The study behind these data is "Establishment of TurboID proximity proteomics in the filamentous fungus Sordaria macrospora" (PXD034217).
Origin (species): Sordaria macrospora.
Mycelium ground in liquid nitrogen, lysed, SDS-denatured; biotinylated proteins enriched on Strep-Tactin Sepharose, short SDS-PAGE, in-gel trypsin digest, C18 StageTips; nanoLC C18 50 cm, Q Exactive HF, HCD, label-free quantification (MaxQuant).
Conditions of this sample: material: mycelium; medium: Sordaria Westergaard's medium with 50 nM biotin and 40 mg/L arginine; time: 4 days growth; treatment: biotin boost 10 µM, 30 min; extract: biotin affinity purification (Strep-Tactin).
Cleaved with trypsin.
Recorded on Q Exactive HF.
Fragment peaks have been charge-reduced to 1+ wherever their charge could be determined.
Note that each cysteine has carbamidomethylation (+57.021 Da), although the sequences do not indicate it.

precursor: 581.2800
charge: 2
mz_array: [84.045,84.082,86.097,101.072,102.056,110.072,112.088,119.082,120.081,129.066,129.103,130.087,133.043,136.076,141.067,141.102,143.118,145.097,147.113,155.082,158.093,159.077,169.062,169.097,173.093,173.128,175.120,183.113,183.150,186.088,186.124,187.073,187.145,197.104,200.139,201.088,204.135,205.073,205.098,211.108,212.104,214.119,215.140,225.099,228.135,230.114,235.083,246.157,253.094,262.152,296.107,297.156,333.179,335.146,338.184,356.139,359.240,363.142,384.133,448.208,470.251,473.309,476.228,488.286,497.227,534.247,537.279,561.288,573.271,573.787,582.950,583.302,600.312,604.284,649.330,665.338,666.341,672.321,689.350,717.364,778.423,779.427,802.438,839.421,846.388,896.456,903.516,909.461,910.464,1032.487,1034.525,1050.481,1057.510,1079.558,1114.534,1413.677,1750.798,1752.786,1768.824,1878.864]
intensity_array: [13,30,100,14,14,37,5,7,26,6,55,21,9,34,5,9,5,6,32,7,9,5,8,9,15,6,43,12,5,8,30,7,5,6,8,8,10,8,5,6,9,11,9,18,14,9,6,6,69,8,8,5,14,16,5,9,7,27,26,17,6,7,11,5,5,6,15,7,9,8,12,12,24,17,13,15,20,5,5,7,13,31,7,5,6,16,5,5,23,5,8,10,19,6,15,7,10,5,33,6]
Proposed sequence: [Formyl]-SHMIQAQYR
Conf.: 0.70
Also possible: S[Formyl]HMIQAQYR 0.15
The peaks do not settle the modification site.
Neutral mass: 1160.545 Da
Fragment matches (best match):
ion	m/z
Q-17 immonium	84.045
L/I immonium	86.097
Q immonium	101.072
H immonium	110.072
R-17 immonium	112.088
Y immonium	136.076
y1-17	158.093
y1	175.120
a2	225.099
b2-18	235.083
b2	253.094
y2	338.184
a3	356.139
b3	384.133
y4	537.279
y5	665.338
y6	778.423
y7	909.461